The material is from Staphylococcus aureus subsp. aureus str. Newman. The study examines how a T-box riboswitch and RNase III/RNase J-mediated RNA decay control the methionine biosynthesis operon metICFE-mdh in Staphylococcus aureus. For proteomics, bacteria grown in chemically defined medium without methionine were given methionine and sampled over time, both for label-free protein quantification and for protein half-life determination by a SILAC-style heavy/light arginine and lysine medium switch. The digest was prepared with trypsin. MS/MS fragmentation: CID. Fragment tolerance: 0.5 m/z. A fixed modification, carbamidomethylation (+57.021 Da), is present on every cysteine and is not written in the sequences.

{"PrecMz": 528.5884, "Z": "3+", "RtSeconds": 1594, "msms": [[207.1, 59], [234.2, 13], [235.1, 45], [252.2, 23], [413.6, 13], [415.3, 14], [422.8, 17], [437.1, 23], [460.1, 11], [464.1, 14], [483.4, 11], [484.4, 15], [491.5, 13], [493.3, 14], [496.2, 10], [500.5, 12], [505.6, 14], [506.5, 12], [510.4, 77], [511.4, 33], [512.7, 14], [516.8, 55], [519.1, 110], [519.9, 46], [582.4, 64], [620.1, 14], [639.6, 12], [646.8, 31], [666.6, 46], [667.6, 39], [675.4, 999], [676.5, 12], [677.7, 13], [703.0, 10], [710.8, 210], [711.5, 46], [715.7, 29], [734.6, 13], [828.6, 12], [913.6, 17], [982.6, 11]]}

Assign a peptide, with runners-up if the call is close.
YAGENK[+8.0142]SDEANIEK[+8.0142]
Assignment confidence: secure

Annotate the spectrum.
675.4 (y_12++); 710.8 (y_13++); 666.6 (y_12-H2O++); 711.5 (y_6+); 235.1 (b_2+); 646.8 (y_11++); 715.7 (b_13++)

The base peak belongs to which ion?
m/z 675.4 represents y_12++, namely the last 12 residues (GENKSDEANIEK), charge 2+.

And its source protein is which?
dITP/XTP pyrophosphatase (SAV1152, P64309), residues 87 to 100.